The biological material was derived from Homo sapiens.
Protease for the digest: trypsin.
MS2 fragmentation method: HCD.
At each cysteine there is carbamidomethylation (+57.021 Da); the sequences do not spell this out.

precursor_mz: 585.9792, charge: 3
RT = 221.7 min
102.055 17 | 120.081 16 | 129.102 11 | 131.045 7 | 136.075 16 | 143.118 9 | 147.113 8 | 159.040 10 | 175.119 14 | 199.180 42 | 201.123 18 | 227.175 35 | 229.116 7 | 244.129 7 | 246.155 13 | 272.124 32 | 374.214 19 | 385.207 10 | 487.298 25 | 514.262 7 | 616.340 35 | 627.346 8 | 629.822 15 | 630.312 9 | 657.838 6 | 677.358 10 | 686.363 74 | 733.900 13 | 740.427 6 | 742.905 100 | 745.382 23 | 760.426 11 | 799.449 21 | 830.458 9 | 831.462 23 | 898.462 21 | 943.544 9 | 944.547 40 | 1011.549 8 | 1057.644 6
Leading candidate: (+43.01)-DIILREDLEELQAR (prob. 99%)
Modifications: carbamylation on the N-terminus
Molecular formula: C74H126N22O27
Calculated monoisotopic mass: 1754.9163 Da
Explained intensity: 76%
Cleavages seen: 11 of 13
Identified fragments: 742.905 [y12 2+]; 686.363 [y11 2+]; 199.180 [int. II-CO]; 227.175 [int. II]; 616.340 [y5]; 272.124 [b2]; 487.298 [y4]; 745.382 [y6]; 799.449 [y13 2+]; 898.462 [b7]; 374.214 [y3]; 201.123 [int. DL-CO]; 102.055 [imm(E)]; 629.822 [y10 2+]; 175.119 [y1]; 246.155 [y2]; 733.900 [y12-H2O 2+]; 677.358 [y11-H2O 2+]; 385.207 [b3]; 159.040 [b1]; 1011.549 [b8]; 131.045 [a1]; 229.116 [int. DL]; 244.129 [a2]; 514.262 [int. LRED]